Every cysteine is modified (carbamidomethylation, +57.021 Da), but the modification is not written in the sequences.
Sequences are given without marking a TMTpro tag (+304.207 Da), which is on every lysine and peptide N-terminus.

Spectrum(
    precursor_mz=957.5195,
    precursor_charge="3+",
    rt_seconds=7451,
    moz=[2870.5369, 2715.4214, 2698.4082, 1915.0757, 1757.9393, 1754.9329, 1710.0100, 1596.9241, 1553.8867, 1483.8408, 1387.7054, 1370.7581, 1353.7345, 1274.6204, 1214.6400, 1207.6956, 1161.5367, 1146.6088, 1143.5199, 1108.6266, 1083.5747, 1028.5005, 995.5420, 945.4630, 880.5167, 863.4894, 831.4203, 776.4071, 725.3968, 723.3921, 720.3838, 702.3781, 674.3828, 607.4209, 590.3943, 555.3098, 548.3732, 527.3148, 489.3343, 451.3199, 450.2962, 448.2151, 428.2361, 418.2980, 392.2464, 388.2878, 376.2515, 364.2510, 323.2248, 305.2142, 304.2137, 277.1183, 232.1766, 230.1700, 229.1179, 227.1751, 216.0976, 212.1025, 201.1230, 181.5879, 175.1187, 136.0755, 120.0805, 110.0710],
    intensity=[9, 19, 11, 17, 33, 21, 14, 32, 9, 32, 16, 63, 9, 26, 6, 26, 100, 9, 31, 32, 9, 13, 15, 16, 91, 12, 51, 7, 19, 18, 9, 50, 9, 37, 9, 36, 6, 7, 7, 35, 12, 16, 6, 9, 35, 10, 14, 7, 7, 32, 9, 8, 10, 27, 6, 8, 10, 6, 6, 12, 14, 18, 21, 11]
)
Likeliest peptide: SYFENTDILIYVIDSADRK
Probability: 99%
Modified residues: only the fixed ones
Calculated monoisotopic mass: 2869.5359 Da
Mass error: +0.3 ppm
Backbone bonds with an ion: 15 of 18
From protein: ADP-ribosylation factor-like protein 3 (Arl3, Q9WUL7)
Residues the ladder does not order: T6-D7, S15-D17
Peak assignments:
- 120.08: Imm-F
- 136.08: Imm-Y
- 201.12: int DI-CO
- 216.10: int NT
- 227.18: int IL
- 229.12: int DI
- 277.12: int FE
- 304.21: y2(2+)
- 305.21: tag ion
- 364.25: a1
- 392.25: b1
- 451.32: y1
- 527.31: a2
- 555.31: b2
- 590.39: y2-NH3
- 607.42: y2
- 674.38: a3
- 702.38: b3
- 831.42: b4
- 863.49: y5-NH3
- 880.52: y5
- 945.46: b5
- 995.54: y6
- 1028.50: b6-H2O
- 1108.63: y7
- 1143.52: b7-H2O
- 1161.54: b7
- 1207.70: y8
- 1274.62: b8
- 1353.73: y9-NH3
- 1370.76: y9
- 1387.71: b9
- 1483.84: y10
- 1596.92: y11
- 1710.01: y12
- 2870.54: precursor

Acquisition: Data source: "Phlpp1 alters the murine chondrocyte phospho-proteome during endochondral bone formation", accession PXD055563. organism=Mus musculus. Sample details: material: chondrocytes; extract: total protein (unenriched); fraction: 07. enzyme=trypsin. Note that the instrument was Orbitrap Fusion Lumos.